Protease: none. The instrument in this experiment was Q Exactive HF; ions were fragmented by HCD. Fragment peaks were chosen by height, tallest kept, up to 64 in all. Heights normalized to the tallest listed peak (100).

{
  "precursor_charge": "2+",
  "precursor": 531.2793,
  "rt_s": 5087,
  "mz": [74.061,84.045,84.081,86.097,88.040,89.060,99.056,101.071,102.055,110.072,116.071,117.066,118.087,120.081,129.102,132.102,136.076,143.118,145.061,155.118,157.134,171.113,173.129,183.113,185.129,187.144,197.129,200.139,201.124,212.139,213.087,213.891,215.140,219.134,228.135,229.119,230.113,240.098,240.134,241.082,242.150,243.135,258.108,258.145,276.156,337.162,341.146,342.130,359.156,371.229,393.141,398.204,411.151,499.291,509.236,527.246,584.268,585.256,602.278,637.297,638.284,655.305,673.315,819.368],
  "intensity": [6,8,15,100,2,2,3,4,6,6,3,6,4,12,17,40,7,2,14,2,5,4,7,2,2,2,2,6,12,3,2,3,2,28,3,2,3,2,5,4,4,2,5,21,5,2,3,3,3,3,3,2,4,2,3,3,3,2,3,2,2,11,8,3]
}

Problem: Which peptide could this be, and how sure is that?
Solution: {"QETSVGALGSL": 0.99}

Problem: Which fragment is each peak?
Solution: Imm-T (74.06); Imm-E-18 (84.05); Imm-L/I (86.10); a1 (101.07); Imm-E (102.06); internal GS-28 (117.07); y1 (132.10); internal LG-28 (143.12); internal GS (145.06); internal AL-28 (157.13); internal LG (171.11); internal AL (185.13); y2-18 (201.12); y2 (219.13); internal VGA (228.14); a2 (230.11); b2-18 (240.10); b2-17 (241.08); internal GAL (242.15); b2 (258.11); y3-18 (258.15); y3 (276.16); b3-18 (341.15); b3-17 (342.13); b3 (359.16); y4-18 (371.23); y6-18 (499.29); b5-18 (527.25); b6-18 (584.27); b6-17 (585.26); b6 (602.28); b7-18 (655.31); b7 (673.32)

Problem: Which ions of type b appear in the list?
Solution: b2, b3, b6 and b7.